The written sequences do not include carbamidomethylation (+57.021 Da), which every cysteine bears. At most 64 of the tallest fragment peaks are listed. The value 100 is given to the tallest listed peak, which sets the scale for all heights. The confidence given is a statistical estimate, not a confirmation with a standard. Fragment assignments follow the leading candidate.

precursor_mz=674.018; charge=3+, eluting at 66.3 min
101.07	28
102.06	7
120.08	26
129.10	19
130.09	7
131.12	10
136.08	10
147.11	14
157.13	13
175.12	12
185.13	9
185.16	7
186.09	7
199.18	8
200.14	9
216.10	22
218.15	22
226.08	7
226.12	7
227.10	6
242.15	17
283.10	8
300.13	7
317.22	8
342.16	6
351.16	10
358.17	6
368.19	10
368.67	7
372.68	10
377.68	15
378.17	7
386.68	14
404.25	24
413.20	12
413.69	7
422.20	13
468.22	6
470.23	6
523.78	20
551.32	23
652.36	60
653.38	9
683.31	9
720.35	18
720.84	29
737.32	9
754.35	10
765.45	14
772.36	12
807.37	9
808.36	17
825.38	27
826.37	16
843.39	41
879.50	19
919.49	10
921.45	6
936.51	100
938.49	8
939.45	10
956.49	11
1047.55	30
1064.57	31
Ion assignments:
m/z 101.07: Q immonium
m/z 102.06: a1
m/z 120.08: F immonium
m/z 129.10: y1-H2O
m/z 130.09: y1-NH3
m/z 147.11: y1
m/z 157.13: AL-CO internal
m/z 185.13: AL internal
m/z 186.09: QG internal
m/z 200.14: y2-H2O
m/z 216.10: a2
m/z 218.15: y2
m/z 226.08: b2-H2O
m/z 242.15: LQ internal
m/z 300.13: QGN internal
m/z 317.22: y3
m/z 342.16: b6-H2O^2+
m/z 351.16: b6^2+
m/z 358.17: NTAA internal
m/z 377.68: b7-H2O^2+
m/z 386.68: b7^2+
m/z 404.25: y4
m/z 413.20: b8-H2O^2+
m/z 413.69: b8-NH3^2+
m/z 422.20: b8^2+
m/z 468.22: b4-H2O
m/z 470.23: b9-NH3^2+
m/z 523.78: y10-H2O^2+
m/z 551.32: y5
m/z 652.36: y6
m/z 683.31: b6-H2O
m/z 754.35: b7-H2O
m/z 765.45: y7
m/z 772.36: b7
m/z 825.38: b8-H2O
m/z 826.37: b8-NH3
m/z 843.39: b8
m/z 879.50: y8
m/z 919.49: y9-NH3
m/z 936.51: y9
m/z 939.45: b9-NH3
m/z 1047.55: y10-NH3
m/z 1064.57: y10
Proposed sequence: ENNKNTAALQGNITFSVAK
Certainty: 99%
PTMs: none
Calculated mass: 2019.0385 Da
Explained intensity: 78%
Bonds covered: 13 of 18
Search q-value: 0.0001
Protein match: 33 kDa subunit of oxygen evolving system of photosystem II (AXG93_4295s1910, A0A176WD99)
Measured neutral mass: 2019.032 Da

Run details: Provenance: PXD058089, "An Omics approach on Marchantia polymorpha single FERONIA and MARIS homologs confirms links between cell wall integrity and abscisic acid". Sample origin: Marchantia polymorpha. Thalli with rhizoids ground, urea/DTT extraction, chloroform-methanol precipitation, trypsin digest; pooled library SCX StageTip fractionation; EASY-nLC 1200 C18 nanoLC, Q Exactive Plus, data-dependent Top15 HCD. Sample details: run type: fraction series; material: thallus with rhizoids; pooled conditions: Tak-1, Tak-2, Mpfer-1, Mpmri-1; extract: strong cation exchange fractionation; fraction: SCX fraction 7. Protease: trypsin. The mass spectrometer used was Q Exactive Plus, with HCD as the fragmentation method.